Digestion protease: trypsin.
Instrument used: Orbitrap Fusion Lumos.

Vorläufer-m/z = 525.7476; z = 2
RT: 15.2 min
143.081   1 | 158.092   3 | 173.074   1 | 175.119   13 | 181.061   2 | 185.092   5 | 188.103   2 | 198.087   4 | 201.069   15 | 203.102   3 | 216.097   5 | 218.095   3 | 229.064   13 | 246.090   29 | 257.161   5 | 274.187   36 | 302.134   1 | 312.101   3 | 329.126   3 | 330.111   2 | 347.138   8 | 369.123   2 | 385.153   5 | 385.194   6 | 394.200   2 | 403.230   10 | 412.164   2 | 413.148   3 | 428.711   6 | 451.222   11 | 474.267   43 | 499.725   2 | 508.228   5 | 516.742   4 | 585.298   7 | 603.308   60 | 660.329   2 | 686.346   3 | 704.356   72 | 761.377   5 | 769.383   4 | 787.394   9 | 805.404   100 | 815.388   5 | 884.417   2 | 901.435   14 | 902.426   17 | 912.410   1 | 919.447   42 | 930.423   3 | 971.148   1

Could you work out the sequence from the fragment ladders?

Precursor m/z = 525.7476, charge = 2+, neutral mass = 1049.481 Da.

y ions read from the C-terminal end; the starting point is water plus a proton (19.018):
y1 175.119: +156.101 = R
y2 274.187: +99.068 = V
y3 403.230: +129.043 = E
y4 474.267: +71.037 = A
y5 603.308: +129.041 = E
y6 704.356: +101.048 = T
y7 805.404: +101.048 = T
y8 919.447: +114.043 = N
Difference between MH+ and the last y ion: 131.04 = M

b series, reading in from the N-terminus, initial value a proton (1.007):
b2 246.090: +245.083 = a gap (could be M + N, in either order)
b3 347.138: +101.048 = T

The peptide matched here is MNTTEAEVR; its mass is calculated as 1049.481 Da.

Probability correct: 99%
Peak labels: y1-17 (158.092), y1 (175.119), int(TT-18) (185.092), int(NT-28) (188.103), int(NT-18) (198.087), int(TT) (203.102), int(NT) (216.097), a2 (218.095), b2-17 (229.064), b2 (246.090), y2-17 (257.161), y2 (274.187), int(TEA) (302.134), b3-18 (329.126), b3-17 (330.111), b3 (347.138), y7-18^2 (394.200), y3 (403.230), y8-18^2 (451.222), y4 (474.267), precursor-18^2 (516.742), y5-18 (585.298), y5 (603.308), y6-18 (686.346), y6 (704.356), y7-18 (787.394), y7 (805.404), y8-18 (901.435), y8-17 (902.426), y8 (919.447)